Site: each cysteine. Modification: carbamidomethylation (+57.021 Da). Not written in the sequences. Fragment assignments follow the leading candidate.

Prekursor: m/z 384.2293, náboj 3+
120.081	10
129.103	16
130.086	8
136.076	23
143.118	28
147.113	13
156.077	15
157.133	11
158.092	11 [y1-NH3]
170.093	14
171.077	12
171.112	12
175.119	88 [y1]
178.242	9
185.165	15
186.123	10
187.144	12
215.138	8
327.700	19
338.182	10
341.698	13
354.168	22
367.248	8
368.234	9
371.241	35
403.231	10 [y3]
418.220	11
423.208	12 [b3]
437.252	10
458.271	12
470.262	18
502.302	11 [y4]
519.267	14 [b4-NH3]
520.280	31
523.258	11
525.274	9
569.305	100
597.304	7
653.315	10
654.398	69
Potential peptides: {"RHELLVIDR": "99%"}
Mods: none | Monoisotopic mass: 1149.6618 Da | Error: +3.7 ppm | Order not shown by the fragments: R1-E3, I7-D8

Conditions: The sample material stems from Moorella thermoacetica ATCC 39073. Sample conditions: strain: ATCC 39073. The proteins had been digested by trypsin. The mass spectrometer used was Orbitrap Fusion Lumos, with HCD as the fragmentation method.